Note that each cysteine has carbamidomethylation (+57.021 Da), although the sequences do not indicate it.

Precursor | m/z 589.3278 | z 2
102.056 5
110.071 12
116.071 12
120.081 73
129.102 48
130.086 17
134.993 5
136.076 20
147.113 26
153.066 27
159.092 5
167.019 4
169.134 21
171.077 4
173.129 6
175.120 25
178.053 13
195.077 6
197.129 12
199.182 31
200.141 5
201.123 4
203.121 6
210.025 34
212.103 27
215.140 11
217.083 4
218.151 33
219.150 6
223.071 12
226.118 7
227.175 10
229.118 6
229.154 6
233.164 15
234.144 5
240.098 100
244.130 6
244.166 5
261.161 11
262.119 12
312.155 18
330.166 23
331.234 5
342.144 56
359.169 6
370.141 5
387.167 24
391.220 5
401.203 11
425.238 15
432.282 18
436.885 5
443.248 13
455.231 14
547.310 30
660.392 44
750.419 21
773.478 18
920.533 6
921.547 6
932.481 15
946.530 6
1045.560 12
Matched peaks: {"116.07": "a1", "120.08": "Imm-F", "129.10": "y1-H2O", "130.09": "y1-NH3", "147.11": "y1", "200.14": "y2-H2O", "201.12": "y2-NH3", "218.15": "y2", "240.10": "b2-H2O", "312.16": "internal IDT-H2O", "330.17": "internal IDT", "331.23": "y3", "387.17": "b3-H2O", "401.20": "internal DTIA", "432.28": "y4", "443.25": "internal LIDT", "547.31": "y5", "660.39": "y6", "773.48": "y7"}
Suggested sequence: [+42.0106]-TNFLIDTIAK
Assignment confidence: 0.99
Modifications: acetylation on the N-terminus; Formula: C54H88N12O17; Mass error: +1.7 ppm; Explained intensity: 49%; Protein match: Dynein axonemal heavy chain 8 (DNAH8, Q96JB1); Observed mass: 1176.641 Da

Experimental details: The sample derives from Homo sapiens. Digestion enzyme: trypsin. Tandem mass spectra were obtained by HCD.